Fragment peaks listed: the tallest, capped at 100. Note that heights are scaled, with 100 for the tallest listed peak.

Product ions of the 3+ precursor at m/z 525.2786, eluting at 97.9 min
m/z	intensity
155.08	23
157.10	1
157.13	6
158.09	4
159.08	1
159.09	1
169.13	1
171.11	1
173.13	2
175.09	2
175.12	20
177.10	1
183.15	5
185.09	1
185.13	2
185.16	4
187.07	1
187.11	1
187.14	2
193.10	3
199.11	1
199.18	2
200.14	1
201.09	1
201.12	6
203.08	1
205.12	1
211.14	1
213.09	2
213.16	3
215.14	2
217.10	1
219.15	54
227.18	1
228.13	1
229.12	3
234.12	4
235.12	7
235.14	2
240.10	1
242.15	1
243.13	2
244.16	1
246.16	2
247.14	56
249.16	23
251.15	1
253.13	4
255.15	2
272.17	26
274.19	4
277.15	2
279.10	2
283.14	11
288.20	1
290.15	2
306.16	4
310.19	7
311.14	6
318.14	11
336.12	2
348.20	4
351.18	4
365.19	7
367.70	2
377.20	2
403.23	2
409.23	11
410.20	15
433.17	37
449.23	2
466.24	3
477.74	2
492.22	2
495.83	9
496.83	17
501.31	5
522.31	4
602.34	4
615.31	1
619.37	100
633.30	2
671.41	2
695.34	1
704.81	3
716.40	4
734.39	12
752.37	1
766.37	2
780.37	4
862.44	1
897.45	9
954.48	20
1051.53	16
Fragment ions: 175.12 y1; 272.17 y2; 409.23 y3; 205.12 y3^2+; 522.31 y4; 619.37 y5; 310.19 y5^2+; 734.39 y6; 367.70 y6^2+; 897.45 y7; 449.23 y7^2+; 954.48 y8; 477.74 y8^2+; 1051.53 y9; 247.14 b2; 410.20 b3; 158.09 y1-17; 255.15 y2-17; 219.15 a2; 155.08 int PG; 183.15 int IP-28; 185.09 int DP-28; 211.14 int IP; 213.09 int DP; 235.12 int HP; 249.16 int YI-28; 251.15 int IH; 277.15 int YI; 279.10 int YD; 283.14 int FY-28; 311.14 int FY; 318.14 int PGY; 336.12 int GYD; 348.20 int PIH; 433.17 int PGYD
Assignment: VFYIPGYDPIHPR (99%)
Calculated monoisotopic mass: 1572.8089 Da
Mass error: +3.2 ppm
Matched intensity: 76%
Bonds covered: 11 of 12
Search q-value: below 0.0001
Species: Ruegeria pomeroyi

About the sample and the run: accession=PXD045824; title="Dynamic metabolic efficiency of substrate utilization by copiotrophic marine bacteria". Organisms in this study: Alteromonas macleodii and Ruegeria pomeroyi DSS-3. Conditions of this sample: strain: DSS-3; material: cells; medium: acetate. enzyme=trypsin. Recorded on Orbitrap Fusion.